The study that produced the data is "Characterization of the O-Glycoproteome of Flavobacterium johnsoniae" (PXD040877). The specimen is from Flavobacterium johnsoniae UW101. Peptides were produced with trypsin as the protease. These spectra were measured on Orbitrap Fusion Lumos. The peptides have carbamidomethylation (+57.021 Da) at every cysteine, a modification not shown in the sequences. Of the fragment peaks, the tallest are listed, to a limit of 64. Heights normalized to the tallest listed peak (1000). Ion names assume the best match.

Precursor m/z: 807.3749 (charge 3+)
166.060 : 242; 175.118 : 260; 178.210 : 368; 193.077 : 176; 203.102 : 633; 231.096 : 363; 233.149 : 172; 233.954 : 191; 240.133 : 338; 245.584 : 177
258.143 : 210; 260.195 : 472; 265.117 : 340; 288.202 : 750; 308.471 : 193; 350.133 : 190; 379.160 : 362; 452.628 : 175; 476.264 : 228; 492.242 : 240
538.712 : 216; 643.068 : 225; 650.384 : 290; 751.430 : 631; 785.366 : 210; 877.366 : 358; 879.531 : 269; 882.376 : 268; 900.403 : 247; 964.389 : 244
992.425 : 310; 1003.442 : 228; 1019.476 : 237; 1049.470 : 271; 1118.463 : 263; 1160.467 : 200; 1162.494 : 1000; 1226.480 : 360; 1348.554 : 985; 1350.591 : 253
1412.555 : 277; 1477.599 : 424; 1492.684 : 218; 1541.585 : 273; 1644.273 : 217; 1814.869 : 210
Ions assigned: a2 203.102, b2 231.096, y2 260.195, internal-SFD 350.133, internal-TYN 379.160, internal-TYNL 492.242, y5 650.384, y6 751.430, b7 877.366, y7 879.531, b8-CH4SO 900.403, b8 964.389, b10-CH4SO 1162.494, b10 1226.480, b12-CH4SO 1348.554, b12 1412.555, b13-CH4SO 1477.599, b13 1541.585
ID: TEDERM[Oxidation]VSFDADEKTYNLIK
Estimated confidence: 0.90
Chemical formula: C103H162N26O39S; Mass error: -7.6 ppm; Intensity explained: 52%; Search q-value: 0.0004; Taxon: Flavobacterium johnsoniae; Observed mass: 2419.103 Da; Order not fixed by the main ion series: T1-E2, D3-V7, F9-D10, A11-D12, Y16-L18, I19-K20